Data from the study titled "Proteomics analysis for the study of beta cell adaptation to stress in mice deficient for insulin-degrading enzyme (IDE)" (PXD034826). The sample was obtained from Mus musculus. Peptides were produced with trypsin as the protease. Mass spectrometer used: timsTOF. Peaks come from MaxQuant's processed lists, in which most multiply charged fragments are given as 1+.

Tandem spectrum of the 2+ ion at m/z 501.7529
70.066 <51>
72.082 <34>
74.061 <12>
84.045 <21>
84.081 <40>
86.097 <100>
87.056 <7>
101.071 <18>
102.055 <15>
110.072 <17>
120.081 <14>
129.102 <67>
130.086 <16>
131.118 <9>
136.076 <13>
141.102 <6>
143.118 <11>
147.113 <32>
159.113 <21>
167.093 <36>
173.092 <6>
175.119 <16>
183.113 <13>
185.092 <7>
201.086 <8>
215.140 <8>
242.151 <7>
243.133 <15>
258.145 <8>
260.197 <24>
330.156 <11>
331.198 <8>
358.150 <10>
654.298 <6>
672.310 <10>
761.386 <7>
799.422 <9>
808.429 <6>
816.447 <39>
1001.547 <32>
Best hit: [+57.0215]-HYISNPSK
Confidence: 0.45
Alternative assignments: H[+57.0215]YISNPSK, 0.30
Too few site-determining ions to place the modification firmly.
Assignments (best match): 86.097: L/I immonium, 129.102: y(1)-H2O, 70.066: P immonium, 84.081: K-NH3 immonium, 167.093: a(1), 147.113: y(1), 110.072: H immonium, 130.086: y(1)-NH3, 136.076: Y immonium, 330.156: a(2), 358.150: b(2), 672.310: b(5), 331.198: y(3), 185.092: int. PS, 87.056: N immonium, 654.298: b(5)-H2O